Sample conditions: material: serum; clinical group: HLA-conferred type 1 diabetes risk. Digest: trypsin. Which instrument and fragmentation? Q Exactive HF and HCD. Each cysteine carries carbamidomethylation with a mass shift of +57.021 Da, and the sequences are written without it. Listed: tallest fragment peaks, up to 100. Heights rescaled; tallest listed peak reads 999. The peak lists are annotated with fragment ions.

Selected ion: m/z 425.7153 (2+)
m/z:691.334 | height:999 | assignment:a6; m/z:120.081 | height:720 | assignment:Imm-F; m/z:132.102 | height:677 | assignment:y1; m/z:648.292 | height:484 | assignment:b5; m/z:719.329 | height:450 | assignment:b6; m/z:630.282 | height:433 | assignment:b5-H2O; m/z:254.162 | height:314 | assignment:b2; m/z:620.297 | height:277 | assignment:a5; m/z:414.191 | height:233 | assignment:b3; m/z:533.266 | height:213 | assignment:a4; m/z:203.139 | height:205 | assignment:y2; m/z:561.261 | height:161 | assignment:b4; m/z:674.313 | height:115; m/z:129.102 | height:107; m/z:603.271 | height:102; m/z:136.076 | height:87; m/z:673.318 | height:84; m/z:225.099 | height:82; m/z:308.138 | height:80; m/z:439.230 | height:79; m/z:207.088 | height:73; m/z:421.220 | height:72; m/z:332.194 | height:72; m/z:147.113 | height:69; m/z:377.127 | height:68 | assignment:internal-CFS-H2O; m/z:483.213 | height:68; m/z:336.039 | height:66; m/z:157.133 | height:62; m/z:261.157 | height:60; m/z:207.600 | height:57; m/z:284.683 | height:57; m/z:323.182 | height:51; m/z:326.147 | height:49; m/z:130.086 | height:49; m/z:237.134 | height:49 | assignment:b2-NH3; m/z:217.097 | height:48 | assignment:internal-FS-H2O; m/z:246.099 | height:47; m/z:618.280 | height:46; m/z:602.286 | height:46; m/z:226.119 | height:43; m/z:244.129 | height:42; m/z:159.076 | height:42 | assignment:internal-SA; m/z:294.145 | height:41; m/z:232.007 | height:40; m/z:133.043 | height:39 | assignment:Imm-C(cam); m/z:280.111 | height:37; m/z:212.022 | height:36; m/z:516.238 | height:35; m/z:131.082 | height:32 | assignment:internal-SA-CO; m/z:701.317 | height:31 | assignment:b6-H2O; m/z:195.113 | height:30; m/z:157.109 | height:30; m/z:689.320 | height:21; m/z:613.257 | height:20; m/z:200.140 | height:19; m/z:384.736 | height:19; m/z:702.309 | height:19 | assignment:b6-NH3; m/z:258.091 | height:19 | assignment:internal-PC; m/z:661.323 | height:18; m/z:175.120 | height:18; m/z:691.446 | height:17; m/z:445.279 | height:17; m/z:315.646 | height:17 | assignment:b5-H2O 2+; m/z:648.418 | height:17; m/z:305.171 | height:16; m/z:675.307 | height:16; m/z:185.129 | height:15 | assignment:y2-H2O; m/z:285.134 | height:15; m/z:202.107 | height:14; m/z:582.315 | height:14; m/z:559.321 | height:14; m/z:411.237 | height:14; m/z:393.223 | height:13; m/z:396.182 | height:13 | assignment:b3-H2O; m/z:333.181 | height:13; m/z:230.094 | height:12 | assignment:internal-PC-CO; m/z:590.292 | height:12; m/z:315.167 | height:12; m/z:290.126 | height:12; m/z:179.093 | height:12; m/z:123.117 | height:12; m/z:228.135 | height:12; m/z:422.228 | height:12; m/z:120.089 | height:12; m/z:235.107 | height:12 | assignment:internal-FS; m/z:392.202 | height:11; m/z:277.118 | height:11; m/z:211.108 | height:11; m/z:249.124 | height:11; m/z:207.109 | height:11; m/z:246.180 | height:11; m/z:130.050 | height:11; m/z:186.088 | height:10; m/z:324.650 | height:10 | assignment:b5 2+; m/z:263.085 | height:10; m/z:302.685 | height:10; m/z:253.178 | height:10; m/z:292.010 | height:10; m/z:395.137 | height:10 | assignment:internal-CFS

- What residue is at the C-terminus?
  L/I, that is, leucine or isoleucine.

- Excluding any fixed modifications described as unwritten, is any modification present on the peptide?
  None to report.

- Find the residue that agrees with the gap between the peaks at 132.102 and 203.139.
  The step is 71.037; alanine (A) has residue mass 71.037 and matches it.

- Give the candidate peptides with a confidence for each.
  1. RPCFSAL (confidence 95%)

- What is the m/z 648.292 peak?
  The peak at m/z 648.292 is the ion b5, which here means the first 5 residues (RPCFS), charge 1+.

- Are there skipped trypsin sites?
  None were missed.

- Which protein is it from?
  Albumin (ALB, P02768), residues 509 to 515; the same sequence is also encoded elsewhere (other genes: 1).